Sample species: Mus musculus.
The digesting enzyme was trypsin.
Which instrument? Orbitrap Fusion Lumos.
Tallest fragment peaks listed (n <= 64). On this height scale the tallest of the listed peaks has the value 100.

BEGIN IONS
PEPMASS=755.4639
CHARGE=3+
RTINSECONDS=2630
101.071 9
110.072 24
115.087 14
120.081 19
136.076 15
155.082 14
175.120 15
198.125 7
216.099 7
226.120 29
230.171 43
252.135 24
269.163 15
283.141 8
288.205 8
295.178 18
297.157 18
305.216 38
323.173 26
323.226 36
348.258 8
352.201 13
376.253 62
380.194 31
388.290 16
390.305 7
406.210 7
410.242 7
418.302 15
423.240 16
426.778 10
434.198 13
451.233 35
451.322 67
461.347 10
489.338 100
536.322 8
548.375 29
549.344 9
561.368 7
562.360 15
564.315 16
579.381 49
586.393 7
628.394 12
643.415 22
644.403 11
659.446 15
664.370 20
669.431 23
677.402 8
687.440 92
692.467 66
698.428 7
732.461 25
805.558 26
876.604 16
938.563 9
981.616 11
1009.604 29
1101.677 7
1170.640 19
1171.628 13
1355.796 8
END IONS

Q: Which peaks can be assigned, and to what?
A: 101.071 -> Q immonium | 155.082 -> internal-PG | 198.125 -> internal-PQ-CO | 226.120 -> internal-PQ | 252.135 -> internal-PPG | 283.141 -> internal-GPQ | 297.157 -> internal-PQA | 305.216 -> cleaved tag | 323.173 -> internal-PPGA | 348.258 -> a1 | 376.253 -> b1 | 380.194 -> internal-PGPQ | 410.242 -> internal-PQAI | 451.233 -> internal-PGPQA | 451.322 -> y1 | 461.347 -> a2 | 489.338 -> b2 | 561.368 -> y2-H2O | 562.360 -> y2-NH3 | 564.315 -> internal-PGPQAI | 579.381 -> y2 | 586.393 -> b3 | 628.394 -> y9 2+ | 659.446 -> a4 | 669.431 -> b4-H2O | 687.440 -> b4 | 692.467 -> y3 | 805.558 -> y4 | 938.563 -> b7 | 981.616 -> a8 | 1009.604 -> b8

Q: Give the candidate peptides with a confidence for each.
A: [TMTpro]-ALPTPPGAPGPQAILQK[TMTpro]
Confidence: firm
Runners-up: none

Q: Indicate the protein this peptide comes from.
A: WAS/WASL-interacting protein family member 3 (Wipf3, P0C7L0), residues 354 to 370.

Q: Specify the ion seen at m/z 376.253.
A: That peak, m/z 376.253, is b1: the first residue (A), charge 1+.

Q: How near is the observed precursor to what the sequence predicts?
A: Calc. m/z 755.4589, error +6.6 ppm.